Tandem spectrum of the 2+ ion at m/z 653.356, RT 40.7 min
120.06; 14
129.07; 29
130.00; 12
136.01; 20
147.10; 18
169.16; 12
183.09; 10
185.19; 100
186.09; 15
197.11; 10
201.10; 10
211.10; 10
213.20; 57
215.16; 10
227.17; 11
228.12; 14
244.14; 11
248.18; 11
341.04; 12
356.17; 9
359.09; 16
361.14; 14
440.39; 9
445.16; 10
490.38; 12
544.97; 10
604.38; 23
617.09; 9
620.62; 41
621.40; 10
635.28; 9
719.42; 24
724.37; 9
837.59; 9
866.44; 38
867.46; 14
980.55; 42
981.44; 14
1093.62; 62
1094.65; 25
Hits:
#1 LVLNFDNEITK: 0.99
PTMs: none; Elemental formula: C59H96N14O19; Calculated mass: 1304.6976 Da; Cleavages seen: 9 of 10; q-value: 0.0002; Source protein: UDP-N-acetylmuramoylalanine--D-glutamate ligase (murD, B8I2T4); Position in protein: 224-234; Protein's organism: Ruminiclostridium cellulolyticum; Order taken from the database: L1-V2
Matched peaks: 120.06 is immonium F; 129.07 is y1-H2O; 147.10 is y1; 185.19 is a2; 213.20 is b2; 248.18 is y2; 361.14 is y3; 440.39 is b4; 490.38 is y4; 604.38 is y5; 719.42 is y6; 866.44 is y7; 867.46 is y7 13C; 980.55 is y8; 981.44 is y8 13C; 1093.62 is y9; 1094.65 is y9 13C

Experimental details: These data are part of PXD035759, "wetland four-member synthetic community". The proteins had been digested by trypsin. Instrument: LTQ Orbitrap Elite, HCD. Expect fragment mass errors of up to 0.5 m/z.